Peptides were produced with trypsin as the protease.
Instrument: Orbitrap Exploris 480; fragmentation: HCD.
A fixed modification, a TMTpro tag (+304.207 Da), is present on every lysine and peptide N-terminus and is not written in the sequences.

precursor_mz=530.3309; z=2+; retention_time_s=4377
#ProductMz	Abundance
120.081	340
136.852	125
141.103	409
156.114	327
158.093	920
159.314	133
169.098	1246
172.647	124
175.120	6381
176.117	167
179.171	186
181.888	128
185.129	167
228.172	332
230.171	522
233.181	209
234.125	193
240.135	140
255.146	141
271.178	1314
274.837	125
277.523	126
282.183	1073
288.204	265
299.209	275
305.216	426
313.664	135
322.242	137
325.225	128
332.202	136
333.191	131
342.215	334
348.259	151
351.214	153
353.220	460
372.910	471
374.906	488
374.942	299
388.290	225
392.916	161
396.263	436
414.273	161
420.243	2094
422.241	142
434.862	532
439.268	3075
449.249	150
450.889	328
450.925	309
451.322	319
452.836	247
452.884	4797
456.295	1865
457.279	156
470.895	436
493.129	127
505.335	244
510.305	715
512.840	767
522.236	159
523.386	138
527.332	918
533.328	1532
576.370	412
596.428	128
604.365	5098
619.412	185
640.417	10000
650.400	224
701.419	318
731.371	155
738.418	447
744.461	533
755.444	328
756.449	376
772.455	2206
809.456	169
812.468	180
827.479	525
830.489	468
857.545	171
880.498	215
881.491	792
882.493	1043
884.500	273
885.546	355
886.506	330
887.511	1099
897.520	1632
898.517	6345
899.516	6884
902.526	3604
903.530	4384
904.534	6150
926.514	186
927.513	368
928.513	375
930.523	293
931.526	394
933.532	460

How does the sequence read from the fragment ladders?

Precursor record: m/z 530.3309 | charge 2+ | neutral mass 1058.647 Da.

y-ion series, C-terminus onward, starting at 19.018 (water plus a proton):
y1 175.120: +156.102 = R
y2 288.204: +113.084 = L/I
y4 456.295: +168.091 = tentatively A + P, order unknown
y5 527.332: +71.037 = A
y6 640.417: +113.085 = L/I
Final y -> MH+: 419.24 = D with the terminal +304.21

b ladder from the N-terminus, baseline proton = 1.007:
b1 420.243: +419.236 = D with the terminal +304.21
b2 533.328: +113.085 = L/I
b3 604.365: +71.037 = A
b4 701.419: +97.054 = P
b5 772.455: +71.036 = A
b6 885.546: +113.091 = L/I
Between the last b ion and the whole peptide (MH+ - H2O): 156.10 = R

Answer: the peptide is DLAPALR, with calculated mass 1058.641 Da. The mass differences alone cannot distinguish L from I.

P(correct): 0.95
Peak labels: 158.093 [y1-NH3], 175.120 [y1], 240.135 [int(APA)], 271.178 [y2-NH3], 282.183 [int(LAP)], 288.204 [y2], 305.216 [tag ion], 342.215 [y3-NH3], 353.220 [int(LAPA)], 420.243 [b1], 439.268 [y4-NH3], 456.295 [y4], 505.335 [a2], 510.305 [y5-NH3], 527.332 [y5], 533.328 [b2], 576.370 [a3], 604.365 [b3], 640.417 [y6], 701.419 [b4], 744.461 [a5], 772.455 [b5], 857.545 [a6], 885.546 [b6]